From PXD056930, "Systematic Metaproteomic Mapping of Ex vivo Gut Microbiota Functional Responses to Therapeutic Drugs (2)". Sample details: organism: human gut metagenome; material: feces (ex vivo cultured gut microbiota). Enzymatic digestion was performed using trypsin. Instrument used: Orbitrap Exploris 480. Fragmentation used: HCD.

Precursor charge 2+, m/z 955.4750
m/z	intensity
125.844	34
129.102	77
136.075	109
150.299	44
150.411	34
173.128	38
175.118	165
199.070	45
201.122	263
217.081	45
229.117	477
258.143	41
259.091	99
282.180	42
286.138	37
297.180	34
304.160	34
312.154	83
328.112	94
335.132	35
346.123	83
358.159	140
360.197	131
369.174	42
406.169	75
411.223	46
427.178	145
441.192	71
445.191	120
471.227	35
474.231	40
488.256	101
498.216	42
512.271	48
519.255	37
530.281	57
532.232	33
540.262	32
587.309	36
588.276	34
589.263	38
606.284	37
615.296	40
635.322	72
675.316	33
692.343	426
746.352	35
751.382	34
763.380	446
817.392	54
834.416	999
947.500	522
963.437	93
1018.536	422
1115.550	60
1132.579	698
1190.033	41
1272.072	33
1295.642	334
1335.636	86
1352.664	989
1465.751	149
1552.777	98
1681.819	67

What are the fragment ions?
175.118  y1
360.197  y3
488.256  y4
635.322  y5
692.343  y6
763.380  y7
834.416  y8
947.500  y9
1018.536  y10
1132.579  y11
1295.642  y12
1352.664  y13
1465.751  y14
1552.777  y15
1681.819  y16
229.117  b2
358.159  b3
445.191  b4
615.296  b6
963.437  b9
471.227  y4-NH3
675.316  y6-NH3
746.352  y7-NH3
817.392  y8-NH3
1115.550  y11-NH3
1335.636  y13-NH3
427.178  b4-H2O
540.262  b5-H2O
201.122  a2
199.070  int. ES-H2O
217.081  int. ES
258.143  int. SLG
259.091  int. EE
328.112  int. EES-H2O
335.132  int. GYN
346.123  int. EES
406.169  int. GYNA
136.075  immonium Y

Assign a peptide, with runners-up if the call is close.
1. VEESLGYNAIAAGFQGQR (confident, 99%)